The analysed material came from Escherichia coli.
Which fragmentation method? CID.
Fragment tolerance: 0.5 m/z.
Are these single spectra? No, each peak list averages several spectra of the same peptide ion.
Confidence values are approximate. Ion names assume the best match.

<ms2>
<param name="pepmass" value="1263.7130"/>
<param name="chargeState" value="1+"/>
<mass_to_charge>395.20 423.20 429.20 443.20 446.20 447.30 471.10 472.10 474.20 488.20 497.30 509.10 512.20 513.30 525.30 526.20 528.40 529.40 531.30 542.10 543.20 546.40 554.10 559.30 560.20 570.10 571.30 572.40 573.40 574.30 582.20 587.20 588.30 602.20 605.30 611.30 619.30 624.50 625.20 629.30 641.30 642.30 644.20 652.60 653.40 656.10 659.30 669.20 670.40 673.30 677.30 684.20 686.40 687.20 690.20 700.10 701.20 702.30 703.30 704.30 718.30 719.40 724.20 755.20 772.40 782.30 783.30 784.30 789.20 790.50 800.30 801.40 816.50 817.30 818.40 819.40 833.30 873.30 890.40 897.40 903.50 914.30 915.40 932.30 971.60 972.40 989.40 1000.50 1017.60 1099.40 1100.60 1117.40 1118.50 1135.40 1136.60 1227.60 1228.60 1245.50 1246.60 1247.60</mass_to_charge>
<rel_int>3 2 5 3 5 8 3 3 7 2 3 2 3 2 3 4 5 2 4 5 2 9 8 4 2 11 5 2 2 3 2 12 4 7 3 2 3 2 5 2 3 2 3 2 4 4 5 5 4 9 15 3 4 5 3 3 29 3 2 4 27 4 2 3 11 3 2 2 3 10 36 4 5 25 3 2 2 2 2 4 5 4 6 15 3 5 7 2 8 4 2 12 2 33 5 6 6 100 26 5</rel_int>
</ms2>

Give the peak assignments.
546.40 = y5, 677.30 = y6 +M, 790.50 = y7 +L, 1017.60 = y9 +NI, 587.20 = b5, 718.30 = b6 +M, 817.30 = b7 +V, 932.30 = b8 +D, 1117.40 = b10 +GK, 772.40 = y7-H2O, 800.30 = b7-NH3, 1245.50 = p-H2O, 588.30 = b5+i, 719.40 = b6+i, 801.40 = b7-NH3+i, 818.40 = b7+i, 1118.50 = b10+i

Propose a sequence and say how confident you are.
FVNILMVDGKK (prob. 0.99)

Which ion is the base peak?
The m/z 1245.50 peak is p-H2O, meaning the whole peptide after loss of water.

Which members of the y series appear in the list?
y5, y6, y7 and y9.

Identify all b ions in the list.
b5, b6, b7, b8 and b10.